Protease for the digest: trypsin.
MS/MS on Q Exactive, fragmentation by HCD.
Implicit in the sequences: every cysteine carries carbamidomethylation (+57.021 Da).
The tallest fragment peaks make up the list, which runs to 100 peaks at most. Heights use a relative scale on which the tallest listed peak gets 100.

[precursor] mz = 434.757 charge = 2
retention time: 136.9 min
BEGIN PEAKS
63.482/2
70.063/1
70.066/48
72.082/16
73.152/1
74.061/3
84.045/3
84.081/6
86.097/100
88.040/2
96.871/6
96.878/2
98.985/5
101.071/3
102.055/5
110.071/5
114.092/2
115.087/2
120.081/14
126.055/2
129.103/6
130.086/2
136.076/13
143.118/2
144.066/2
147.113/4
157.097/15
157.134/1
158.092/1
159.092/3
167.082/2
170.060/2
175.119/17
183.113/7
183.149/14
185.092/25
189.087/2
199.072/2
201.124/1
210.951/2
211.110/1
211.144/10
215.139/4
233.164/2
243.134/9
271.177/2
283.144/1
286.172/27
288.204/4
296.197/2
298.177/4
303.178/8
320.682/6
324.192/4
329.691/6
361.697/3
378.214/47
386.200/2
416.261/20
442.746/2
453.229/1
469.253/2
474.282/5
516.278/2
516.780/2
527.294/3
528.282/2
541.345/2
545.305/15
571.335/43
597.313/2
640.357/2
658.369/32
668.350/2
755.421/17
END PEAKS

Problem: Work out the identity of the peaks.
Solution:
86.097  immonium L/I
70.066  immonium P
378.214  y6^2
571.335  y4
658.369  y5
286.172  y4^2
185.092  internal-PS
755.421  y6
175.119  y1
157.097  internal-PS-CO
183.149  a2
211.144  b2
329.691  y5^2
320.682  y5-H2O^2
474.282  y3
288.204  y2
298.177  b3
159.092  immonium W
640.357  y5-H2O
167.082  internal-PS-H2O
271.177  y2-NH3
158.092  y1-NH3

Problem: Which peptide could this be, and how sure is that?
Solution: LPSPWLR
ID confidence: 99%

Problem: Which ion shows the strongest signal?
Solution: m/z 86.097 corresponds to immonium L/I, i.e. the immonium ion of leucine or isoleucine.

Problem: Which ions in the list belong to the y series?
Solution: y1, y2, y3, y4, y5 and y6.